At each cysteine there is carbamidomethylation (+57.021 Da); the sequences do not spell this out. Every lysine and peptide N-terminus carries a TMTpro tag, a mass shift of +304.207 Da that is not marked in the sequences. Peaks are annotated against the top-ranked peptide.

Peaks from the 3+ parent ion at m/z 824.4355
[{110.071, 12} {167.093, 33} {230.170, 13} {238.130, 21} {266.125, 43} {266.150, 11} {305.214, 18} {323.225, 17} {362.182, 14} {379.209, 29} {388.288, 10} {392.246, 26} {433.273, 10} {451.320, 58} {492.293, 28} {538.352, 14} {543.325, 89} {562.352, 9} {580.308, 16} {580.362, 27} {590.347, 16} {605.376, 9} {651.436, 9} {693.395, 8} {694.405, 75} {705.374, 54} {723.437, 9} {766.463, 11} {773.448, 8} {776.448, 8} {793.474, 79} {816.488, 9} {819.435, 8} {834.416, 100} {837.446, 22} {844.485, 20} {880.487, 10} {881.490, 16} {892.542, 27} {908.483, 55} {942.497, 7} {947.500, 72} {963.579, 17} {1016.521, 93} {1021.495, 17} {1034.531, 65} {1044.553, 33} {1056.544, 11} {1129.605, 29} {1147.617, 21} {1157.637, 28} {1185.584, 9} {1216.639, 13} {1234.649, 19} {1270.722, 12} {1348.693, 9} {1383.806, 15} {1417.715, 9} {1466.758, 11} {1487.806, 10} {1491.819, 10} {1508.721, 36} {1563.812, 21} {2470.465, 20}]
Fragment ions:
* 543.325 = y5
* 942.497 = y9
* 1056.544 = y10 +N
* 1185.584 = y11 +E
* 1466.758 = y14 +PAL
* 1563.812 = y15 +P
* 433.273 = b1 +Q
* 580.308 = b2 +M(+15.99)
* 693.395 = b3 +L
* 837.446 = b5 +SG
* 908.483 = b6 +A
* 773.448 = b5-CH4SO
* 819.435 = b5-H2O
* 844.485 = b6-CH4SO
* 880.487 = a6
* 305.214 = intact tag
Candidate peptides:
#1 QM(+15.99)LSGAPPALENGNIDPGTLR (99%)
Modifications: oxidation on M2
Molecular formula: C99[13C]7H176N28[15N]2O35S
Calculated monoisotopic mass: 2470.2811 Da
Error: +1.5 ppm
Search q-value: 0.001
Measured neutral mass: 2470.285 Da

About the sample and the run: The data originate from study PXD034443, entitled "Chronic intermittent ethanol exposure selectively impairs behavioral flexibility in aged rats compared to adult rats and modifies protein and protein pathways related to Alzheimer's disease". This sample is of Rattus norvegicus origin. For digestion, trypsin was used. Measured on Q Exactive HF.